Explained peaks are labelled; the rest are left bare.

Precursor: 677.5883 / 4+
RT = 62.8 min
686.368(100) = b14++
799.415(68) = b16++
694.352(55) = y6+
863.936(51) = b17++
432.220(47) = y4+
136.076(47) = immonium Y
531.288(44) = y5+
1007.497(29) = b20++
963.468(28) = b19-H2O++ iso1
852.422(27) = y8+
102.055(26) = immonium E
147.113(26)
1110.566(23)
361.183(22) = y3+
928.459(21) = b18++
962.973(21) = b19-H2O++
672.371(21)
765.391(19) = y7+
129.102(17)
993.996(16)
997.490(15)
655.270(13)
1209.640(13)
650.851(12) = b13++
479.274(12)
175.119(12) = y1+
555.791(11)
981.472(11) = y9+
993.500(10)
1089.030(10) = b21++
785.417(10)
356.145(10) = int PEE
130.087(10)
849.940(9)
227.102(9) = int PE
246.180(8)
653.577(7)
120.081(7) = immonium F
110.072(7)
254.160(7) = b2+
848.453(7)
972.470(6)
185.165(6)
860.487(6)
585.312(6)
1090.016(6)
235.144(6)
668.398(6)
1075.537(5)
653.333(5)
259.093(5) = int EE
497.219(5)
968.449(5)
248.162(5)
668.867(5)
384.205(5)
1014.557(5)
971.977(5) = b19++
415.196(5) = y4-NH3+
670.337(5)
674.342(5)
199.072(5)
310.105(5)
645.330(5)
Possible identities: {"PRPFAGGGYRLGAAPEEESAYVAGER": "90%"}
Modified residues: none | Theoretical neutral mass: 2706.3150 Da | Bonds covered: 12 of 25 | Source protein: NSFL1 cofactor p47 (Nsfl1c, Q9CZ44) | Protein's organism: Mus musculus

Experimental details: The origin of the sample is Mus musculus. Sample conditions: strain: C57BL/10J; extract: SDS lysate, MED FASP LysC and trypsin digest. Digested with trypsin. Note that the data were acquired on Q Exactive HF with HCD fragmentation.